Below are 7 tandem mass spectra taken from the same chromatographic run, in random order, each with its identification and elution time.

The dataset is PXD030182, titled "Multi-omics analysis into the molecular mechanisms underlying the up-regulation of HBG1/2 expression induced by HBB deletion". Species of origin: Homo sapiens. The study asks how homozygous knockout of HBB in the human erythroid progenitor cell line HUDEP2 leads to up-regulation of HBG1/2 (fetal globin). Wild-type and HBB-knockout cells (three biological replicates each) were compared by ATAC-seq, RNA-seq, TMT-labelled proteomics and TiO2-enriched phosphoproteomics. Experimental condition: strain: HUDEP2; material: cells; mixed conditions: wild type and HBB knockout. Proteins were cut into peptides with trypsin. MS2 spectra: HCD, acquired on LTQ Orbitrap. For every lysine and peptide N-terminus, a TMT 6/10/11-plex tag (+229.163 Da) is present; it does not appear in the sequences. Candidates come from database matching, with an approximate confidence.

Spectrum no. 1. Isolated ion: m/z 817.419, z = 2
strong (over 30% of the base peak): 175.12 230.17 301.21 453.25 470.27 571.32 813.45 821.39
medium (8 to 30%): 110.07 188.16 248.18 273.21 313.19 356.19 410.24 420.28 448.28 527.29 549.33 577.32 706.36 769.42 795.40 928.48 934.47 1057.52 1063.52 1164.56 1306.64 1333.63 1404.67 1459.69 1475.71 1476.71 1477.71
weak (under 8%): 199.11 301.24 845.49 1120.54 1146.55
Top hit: AFEEDIETPPTR, probability 0.99
Interpreted peaks:
230.17 → cleaved tag
821.39 → b5
813.45 → y7
470.27 → y4
453.25 → y4-NH3
175.12 → y1
301.21 → b1
571.32 → y5
1063.52 → b7
273.21 → a1
577.32 → b3
934.47 → b6
356.19 → y3-NH3
448.28 → b2
1333.63 → y11
706.36 → b4
1164.56 → b8
1057.52 → y9
928.48 → y8
549.33 → a3
420.28 → a2
199.11 → internal TP
1146.55 → b8-H2O
Retention time: 67.4 min

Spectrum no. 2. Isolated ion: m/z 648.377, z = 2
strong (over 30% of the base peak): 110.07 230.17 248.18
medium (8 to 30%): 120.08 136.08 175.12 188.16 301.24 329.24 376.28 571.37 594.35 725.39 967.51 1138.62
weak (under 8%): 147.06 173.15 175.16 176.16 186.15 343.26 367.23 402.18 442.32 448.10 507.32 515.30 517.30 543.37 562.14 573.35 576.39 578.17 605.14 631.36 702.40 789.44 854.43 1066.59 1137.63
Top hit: VLEMSMK, probability 0.99
Interpreted peaks:
230.17 → cleaved tag
329.24 → b1
376.28 → y1
301.24 → a1
571.37 → b3
967.51 → y6
594.35 → y3
725.39 → y4
442.32 → b2
702.40 → b4
789.44 → b5
507.32 → y2
854.43 → y5
543.37 → a3
Retention time: 81.1 min

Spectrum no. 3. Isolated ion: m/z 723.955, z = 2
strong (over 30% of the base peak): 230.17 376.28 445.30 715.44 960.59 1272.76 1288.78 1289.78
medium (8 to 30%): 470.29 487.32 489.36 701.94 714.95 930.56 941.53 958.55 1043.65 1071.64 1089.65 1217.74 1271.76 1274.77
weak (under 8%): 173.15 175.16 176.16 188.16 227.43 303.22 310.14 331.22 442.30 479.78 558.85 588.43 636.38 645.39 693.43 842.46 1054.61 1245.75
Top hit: TRPSSTVIK, probability 0.98
Interpreted peaks:
715.44 → p-NH3(2+)
230.17 → cleaved tag
376.28 → y1
960.59 → y7
487.32 → b2
714.95 → p-H2O(2+)
489.36 → y2
1043.65 → a8
470.29 → b2-NH3
941.53 → b7-NH3
1071.64 → b8
958.55 → b7
930.56 → a7
1054.61 → b8-NH3
331.22 → b1
558.85 → y8(2+)
588.43 → y3
303.22 → a1
842.46 → b6-NH3
479.78 → b7(2+)
Retention time: 37.1 min

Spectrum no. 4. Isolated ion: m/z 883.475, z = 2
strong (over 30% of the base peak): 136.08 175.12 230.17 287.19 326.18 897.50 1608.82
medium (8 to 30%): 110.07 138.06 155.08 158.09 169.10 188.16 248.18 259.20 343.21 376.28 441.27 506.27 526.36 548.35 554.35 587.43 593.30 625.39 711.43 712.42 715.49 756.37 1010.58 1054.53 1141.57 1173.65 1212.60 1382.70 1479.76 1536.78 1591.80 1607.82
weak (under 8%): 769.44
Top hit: GPGLASGQLYSYPAR, probability 0.99
Interpreted peaks:
230.17 → cleaved tag
175.12 → y1
326.18 → y3-NH3
136.08 → Imm-Y
287.19 → b1
897.50 → b8
343.21 → y3
625.39 → b5
1010.58 → b9
526.36 → a4
259.20 → a1
1141.57 → y10
554.35 → b4
1212.60 → y11
1479.76 → y14
441.27 → b3
712.42 → b6
155.08 → internal PG
1054.53 → y9
169.10 → internal PA
506.27 → y4
593.30 → y5
756.37 → y6
1173.65 → b10
158.09 → y1-NH3
1382.70 → y13
769.44 → b7
Retention time: 71.5 min

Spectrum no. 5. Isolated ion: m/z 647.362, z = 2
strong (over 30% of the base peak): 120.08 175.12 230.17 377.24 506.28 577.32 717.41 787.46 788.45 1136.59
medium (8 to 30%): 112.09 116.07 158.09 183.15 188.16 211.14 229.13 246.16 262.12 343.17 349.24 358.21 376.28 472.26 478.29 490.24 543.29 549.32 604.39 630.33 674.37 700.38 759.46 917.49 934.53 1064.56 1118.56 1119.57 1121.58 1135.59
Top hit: FEAPLFNAR, probability 0.99
Interpreted peaks:
577.32 → b3
230.17 → cleaved tag
120.08 → Imm-F
175.12 → y1
787.46 → b5
506.28 → b2
788.45 → y7
717.41 → y6
377.24 → b1
158.09 → y1-NH3
349.24 → a1
917.49 → y8
674.37 → b4
478.29 → a2
211.14 → internal PL
343.17 → y3-NH3
759.46 → a5
183.15 → internal PL-CO
700.38 → y6-NH3
246.16 → y2
262.12 → internal FN
549.32 → a3
229.13 → y2-NH3
934.53 → b6
543.29 → internal PLFNA
472.26 → internal PLFN
112.09 → Imm-R-NH3
490.24 → y4-NH3
358.21 → internal PLF
Retention time: 89.9 min

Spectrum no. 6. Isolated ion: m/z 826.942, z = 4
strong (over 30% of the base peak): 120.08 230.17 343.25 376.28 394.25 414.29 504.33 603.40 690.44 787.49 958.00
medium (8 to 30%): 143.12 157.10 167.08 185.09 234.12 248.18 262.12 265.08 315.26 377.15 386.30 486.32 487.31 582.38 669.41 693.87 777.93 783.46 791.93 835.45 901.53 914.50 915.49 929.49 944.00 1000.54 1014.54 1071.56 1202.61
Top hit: LAPASNMTSQRPVSSTGINFDNPSVQK, probability 0.99
Interpreted peaks:
504.33 → y2
230.17 → cleaved tag
787.49 → y5
376.28 → y1
414.29 → b2
958.00 → b17(2+)
603.40 → y3
120.08 → Imm-F
343.25 → b1
690.44 → y4
394.25 → y5(2+)
1071.56 → b19(2+)
783.46 → b6
315.26 → a1
487.31 → y2-NH3
693.87 → b11(2+)
185.09 → internal PS
1202.61 → b21(2+)
1014.54 → b18(2+)
234.12 → internal NF-CO
167.08 → internal PS-H2O
582.38 → b4
386.30 → a2
901.53 → y6
262.12 → internal NF
929.49 → b16(2+)
157.10 → internal PS-CO
915.49 → b7 13C
835.45 → b14(2+)
377.15 → internal NFD
914.50 → b7
669.41 → b5
486.32 → y2-H2O
791.93 → b13(2+)
Retention time: 83.2 min

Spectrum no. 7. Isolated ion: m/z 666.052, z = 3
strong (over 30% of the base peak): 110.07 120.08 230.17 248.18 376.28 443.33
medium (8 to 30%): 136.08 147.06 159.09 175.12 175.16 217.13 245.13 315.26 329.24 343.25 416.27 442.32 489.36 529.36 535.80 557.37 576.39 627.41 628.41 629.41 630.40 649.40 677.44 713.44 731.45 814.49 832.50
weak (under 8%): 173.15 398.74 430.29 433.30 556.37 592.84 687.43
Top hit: VSITTTPFENTSIK, probability 0.99
Interpreted peaks:
230.17 → cleaved tag
376.28 → y1
120.08 → Imm-F
576.39 → y3
416.27 → b2
489.36 → y2
731.45 → b5
329.24 → b1
529.36 → b3
832.50 → b6
814.49 → b6-H2O
713.44 → b5-H2O
630.40 → b4
677.44 → y4
Retention time: 93.9 min